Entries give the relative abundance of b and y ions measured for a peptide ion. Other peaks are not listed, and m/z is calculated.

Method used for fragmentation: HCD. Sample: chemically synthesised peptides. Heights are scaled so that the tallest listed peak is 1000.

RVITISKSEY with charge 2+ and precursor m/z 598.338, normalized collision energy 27
182.081;130 y1
256.177;20 b2
311.124;60 y2
369.261;130 b3
398.156;120 y3
399.763;40 b7++
443.279;350 b8++
470.309;100 b4
507.801;1000 b9++
526.251;110 y4
583.393;610 b5
613.283;160 y5
670.425;490 b6
726.367;20 y6
798.520;730 b7
827.415;30 y7
885.552;160 b8
940.499;10 y8
1014.594;20 b9
1039.567;10 y9

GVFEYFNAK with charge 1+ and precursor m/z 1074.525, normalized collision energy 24
304.166;40 b3
332.193;630 y3
433.208;190 b4
479.261;850 y4
596.271;400 b5
642.325;880 y5
743.340;510 b6
771.367;300 y6
857.383;280 b7
918.436;410 y7
928.420;1000 b8

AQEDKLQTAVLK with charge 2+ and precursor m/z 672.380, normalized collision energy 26
147.113;610 y1
200.103;990 b2
260.197;1000 y2
329.146;320 b3
359.265;260 y3
430.302;160 y4
444.173;250 b4
450.797;130 y8++
457.733;110 b8++
493.251;430 b9++
508.311;150 y9++
531.350;280 y5
542.785;260 b10++
572.267;140 b5
572.832;650 y10++
599.327;30 b11++
636.862;380 y11++
659.409;450 y6
685.352;340 b6
772.493;750 y7
813.410;220 b7
900.588;380 y8
914.458;110 b8
985.495;390 b9
1015.615;580 y9
1084.563;860 b10
1144.657;920 y10
1197.647;390 b11

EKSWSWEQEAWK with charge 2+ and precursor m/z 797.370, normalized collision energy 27
147.113;210 y1
258.145;210 b2
333.192;290 y2
345.177;258 b3
404.229;177 y3
531.256;129 b4
533.272;129 y4
618.288;48 b5
661.330;194 y5
724.318;32 b11++
732.849;242 y11++
790.373;323 y6
804.367;65 b6
933.410;48 b7
976.452;419 y7
1061.469;48 b8
1063.484;726 y8
1190.511;81 b9
1249.564;403 y9
1261.548;129 b10
1336.596;1000 y10
1447.628;81 b11

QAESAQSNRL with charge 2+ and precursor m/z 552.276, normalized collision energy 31
200.103;188 b2
329.146;188 b3
402.246;125 y3
486.728;234 b9++
489.278;859 y4
617.337;1000 y5
688.374;438 y6
775.406;891 y7
904.448;1000 y8
975.485;297 y9